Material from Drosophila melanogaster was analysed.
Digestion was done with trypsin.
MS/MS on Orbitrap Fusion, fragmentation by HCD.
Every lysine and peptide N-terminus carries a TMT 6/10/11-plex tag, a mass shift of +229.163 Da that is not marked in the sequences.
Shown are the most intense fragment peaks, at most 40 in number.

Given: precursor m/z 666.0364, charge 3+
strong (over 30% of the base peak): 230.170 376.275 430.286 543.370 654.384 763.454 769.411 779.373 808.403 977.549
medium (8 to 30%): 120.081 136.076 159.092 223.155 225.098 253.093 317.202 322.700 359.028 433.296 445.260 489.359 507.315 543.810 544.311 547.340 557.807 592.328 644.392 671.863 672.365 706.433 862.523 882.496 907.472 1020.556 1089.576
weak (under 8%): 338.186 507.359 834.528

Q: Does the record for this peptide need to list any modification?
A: Negative.

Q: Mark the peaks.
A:
y(1)	376.275
y(2)	507.315
y(3)	654.384
y(4)	769.411
y(5)	882.496
b(1)	317.202
b(2)	430.286
b(3)	543.370
b(4)	706.433
b(5)	763.454
b(6)	862.523
b(7)	977.549
b(8)^2+	557.807
b(10)^2+	671.863
a(6)	834.528
DH-28 internal	225.098
DH internal	253.093
imm. F	120.081
imm. Y	136.076
intact tag	230.170
b(10)^2+ 13C	672.365

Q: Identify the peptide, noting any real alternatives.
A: SLLYGVDHIDFMK
Certainty: 99%
Not ruled out: none

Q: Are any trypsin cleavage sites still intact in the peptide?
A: None.

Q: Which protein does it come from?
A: Presequence protease, mitochondrial (CG3107, Q9V9E3), residues 762 to 774.